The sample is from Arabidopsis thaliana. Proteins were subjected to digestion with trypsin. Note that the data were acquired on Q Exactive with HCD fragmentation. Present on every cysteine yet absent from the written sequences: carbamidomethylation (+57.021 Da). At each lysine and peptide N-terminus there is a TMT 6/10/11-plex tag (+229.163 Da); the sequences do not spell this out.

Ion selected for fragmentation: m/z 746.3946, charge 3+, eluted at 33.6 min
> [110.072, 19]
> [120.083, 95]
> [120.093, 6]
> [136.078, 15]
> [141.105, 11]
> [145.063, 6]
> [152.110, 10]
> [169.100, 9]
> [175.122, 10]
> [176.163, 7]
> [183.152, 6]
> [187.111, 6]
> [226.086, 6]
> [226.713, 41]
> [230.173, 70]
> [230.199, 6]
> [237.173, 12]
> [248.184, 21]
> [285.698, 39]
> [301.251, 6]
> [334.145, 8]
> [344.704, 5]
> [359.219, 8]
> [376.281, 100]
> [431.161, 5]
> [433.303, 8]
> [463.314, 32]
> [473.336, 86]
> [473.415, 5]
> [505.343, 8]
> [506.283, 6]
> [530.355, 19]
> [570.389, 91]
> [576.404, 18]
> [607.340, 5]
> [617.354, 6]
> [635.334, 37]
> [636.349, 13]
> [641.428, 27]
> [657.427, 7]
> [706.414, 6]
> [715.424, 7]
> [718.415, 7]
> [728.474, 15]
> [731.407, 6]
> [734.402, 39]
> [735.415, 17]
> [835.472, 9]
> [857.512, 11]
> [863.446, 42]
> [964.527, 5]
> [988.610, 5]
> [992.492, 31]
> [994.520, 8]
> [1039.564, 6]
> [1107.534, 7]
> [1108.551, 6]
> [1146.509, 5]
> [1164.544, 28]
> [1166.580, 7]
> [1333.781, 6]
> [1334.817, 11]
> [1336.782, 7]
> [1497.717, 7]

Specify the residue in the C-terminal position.
Lysine, K.

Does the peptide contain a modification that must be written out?
The answer is no.

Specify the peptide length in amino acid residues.
Peptide length = 16 residues.

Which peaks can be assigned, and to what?
Imm-F 120.083, int(AP-CO) 141.105, int(AP) 169.100, intact tag 230.173, y2++ 237.173, y3++ 285.698, int(FAD) 334.145, b1+ 359.219, y1+ 376.281, y2+ 473.336, b2+ 506.283, y3+ 570.389, a3+ 607.340, b3+ 635.334, b3+ isotope 636.349, y4+ 641.428, a4+ 706.414, b4+ 734.402, b4+ isotope 735.415, b5+ 863.446, b6+ 992.492, b8+ 1164.544

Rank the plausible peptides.
* EFEVEEDGFADVAPPK - 0.99

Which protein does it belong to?
RNA-binding protein CP29B, chloroplastic (CP29B, Q9ZUU4), residues 68 to 83; it is shared, with other genes numbering 2.

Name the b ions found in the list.
b1, b2, b3, b4, b5, b6 and b8.

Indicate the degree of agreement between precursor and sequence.
Theoretical m/z 746.3841; mass error +14.0 ppm.

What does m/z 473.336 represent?
m/z 473.336 corresponds to y2+, i.e. the last 2 residues (PK), charge 1+.